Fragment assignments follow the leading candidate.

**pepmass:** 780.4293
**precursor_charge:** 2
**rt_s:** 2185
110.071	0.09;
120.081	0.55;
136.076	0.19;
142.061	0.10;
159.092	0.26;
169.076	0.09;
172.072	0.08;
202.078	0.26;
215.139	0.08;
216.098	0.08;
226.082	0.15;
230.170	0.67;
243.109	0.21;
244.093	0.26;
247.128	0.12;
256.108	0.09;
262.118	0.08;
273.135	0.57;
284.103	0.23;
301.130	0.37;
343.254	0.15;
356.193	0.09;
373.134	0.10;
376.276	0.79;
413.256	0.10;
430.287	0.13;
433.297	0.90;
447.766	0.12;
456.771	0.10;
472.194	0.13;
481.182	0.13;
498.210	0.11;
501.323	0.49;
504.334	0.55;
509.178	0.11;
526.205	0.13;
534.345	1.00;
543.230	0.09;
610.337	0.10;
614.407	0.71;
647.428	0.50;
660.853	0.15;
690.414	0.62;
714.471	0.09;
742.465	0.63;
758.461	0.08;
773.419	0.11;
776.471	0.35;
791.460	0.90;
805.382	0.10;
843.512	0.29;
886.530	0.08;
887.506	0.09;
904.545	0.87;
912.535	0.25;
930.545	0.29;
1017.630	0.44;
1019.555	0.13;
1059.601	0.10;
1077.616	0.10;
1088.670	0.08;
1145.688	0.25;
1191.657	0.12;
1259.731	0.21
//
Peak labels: 376.276 (y(1) +K(+229.16)), 504.334 (y(2) +Q), 690.414 (y(3) +W), 791.460 (y(4) +T), 904.545 (y(5) +L), 1017.630 (y(6) +I), 1088.670 (y(7) +A), 1145.688 (y(8) +G), 1259.731 (y(9) +N), 301.130 (b(2) +NW), 472.194 (b(4) +NG), 543.230 (b(5) +A), 886.530 (y(5)-H2O), 284.103 (b(2)-NH3), 526.205 (b(5)-NH3), 273.135 (a(2)), 243.109 (internal NGA), 356.193 (internal NGAI), 159.092 (W immonium), 230.170 (intact tag)
Sequence: NWNGAILTWQK(+229.16)
Confidence: 0.99
Modifications: a TMT 6/10/11-plex tag on K11
Chemical formula: C70[13C]4H111N18[15N]O18
Error: -1.2 ppm
Matched intensity: 43%
Backbone bonds with an ion: 9 of 10
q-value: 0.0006
Neutral mass: 1558.844 Da

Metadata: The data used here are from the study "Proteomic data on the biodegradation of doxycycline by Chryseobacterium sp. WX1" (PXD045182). Sample species: Chryseobacterium sp. P567. Recorded for this sample: strain: WX1; material: cells; time: 24 h; medium: doxycycline degradation medium. enzyme=trypsin. Instrument and fragmentation method: Orbitrap Exploris 480, HCD.